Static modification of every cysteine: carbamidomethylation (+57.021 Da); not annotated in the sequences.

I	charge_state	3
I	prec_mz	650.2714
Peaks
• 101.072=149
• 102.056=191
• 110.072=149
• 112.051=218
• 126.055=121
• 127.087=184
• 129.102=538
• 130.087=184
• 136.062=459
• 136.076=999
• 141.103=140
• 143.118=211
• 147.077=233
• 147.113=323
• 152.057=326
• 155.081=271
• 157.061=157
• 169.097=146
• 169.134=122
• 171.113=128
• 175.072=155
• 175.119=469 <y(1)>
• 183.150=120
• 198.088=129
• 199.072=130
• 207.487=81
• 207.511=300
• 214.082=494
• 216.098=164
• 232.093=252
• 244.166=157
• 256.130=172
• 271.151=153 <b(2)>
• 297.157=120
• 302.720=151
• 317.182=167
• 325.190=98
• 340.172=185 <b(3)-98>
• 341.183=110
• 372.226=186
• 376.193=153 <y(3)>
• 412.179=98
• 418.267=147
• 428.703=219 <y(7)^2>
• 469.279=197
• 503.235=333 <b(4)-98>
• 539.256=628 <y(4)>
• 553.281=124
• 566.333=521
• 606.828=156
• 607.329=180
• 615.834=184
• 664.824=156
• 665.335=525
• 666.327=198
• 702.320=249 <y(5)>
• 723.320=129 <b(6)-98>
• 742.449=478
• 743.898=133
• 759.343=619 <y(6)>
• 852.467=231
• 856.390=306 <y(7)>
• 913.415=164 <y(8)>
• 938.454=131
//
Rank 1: RNS[+79.9663]YYGTNGPGYYNSR (98%)
Intensity explained: 24%
Backbone bonds with an ion: 8 of 15
Neutral mass: 1947.792 Da
Residues the ladder does not order: R1-N2, S3-N8, N14-S15

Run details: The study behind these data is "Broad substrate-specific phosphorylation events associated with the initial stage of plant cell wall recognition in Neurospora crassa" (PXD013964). The sample derives from Neurospora crassa. Sample conditions: strain: FGSC 2489; genotype: wild type; medium: Vogel's salts, pre-grown on 2% sucrose; treatment: cellobiose; dose: 0.5%; time: 2 minute; extract: IMAC phosphopeptide enrichment. MS/MS acquired on Q Exactive.